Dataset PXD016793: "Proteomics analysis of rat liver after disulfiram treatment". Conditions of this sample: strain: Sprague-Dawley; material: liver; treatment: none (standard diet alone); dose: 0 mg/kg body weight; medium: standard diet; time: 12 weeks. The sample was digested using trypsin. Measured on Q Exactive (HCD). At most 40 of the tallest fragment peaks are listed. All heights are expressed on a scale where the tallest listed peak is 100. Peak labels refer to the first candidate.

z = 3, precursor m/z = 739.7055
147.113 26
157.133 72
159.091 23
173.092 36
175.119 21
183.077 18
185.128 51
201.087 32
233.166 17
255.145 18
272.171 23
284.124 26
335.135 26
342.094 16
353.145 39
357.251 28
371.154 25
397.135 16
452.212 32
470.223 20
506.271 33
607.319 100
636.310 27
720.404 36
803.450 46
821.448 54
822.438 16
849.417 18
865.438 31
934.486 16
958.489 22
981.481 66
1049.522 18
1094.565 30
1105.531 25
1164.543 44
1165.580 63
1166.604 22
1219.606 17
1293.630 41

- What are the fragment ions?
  {"int AL-CO": 157.133, "a2": 173.092, "y1": 175.119, "b2-H2O": 183.077, "int AL": 185.128, "b2": 201.087, "y2-NH3": 255.145, "y2": 272.171, "b3-H2O": 284.124, "b4-H2O": 371.154, "b5-H2O": 470.223, "y4": 506.271, "y5": 607.319, "y6": 720.404, "y7": 821.448, "y15²⁺": 865.438, "y17²⁺": 958.489, "y8": 981.481, "y9": 1094.565, "b11-H2O": 1105.531}

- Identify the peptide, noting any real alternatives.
  EATSVLGEHQALC[+57.0215]TITSFPR
Assignment confidence: 99%

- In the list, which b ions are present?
  b2.

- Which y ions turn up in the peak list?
  y1, y2, y4, y5, y6, y7, y8, y9, y15 and y17.

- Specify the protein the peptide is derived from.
  Glutamate--cysteine ligase catalytic subunit (Gclc, P19468), residues 130 to 149.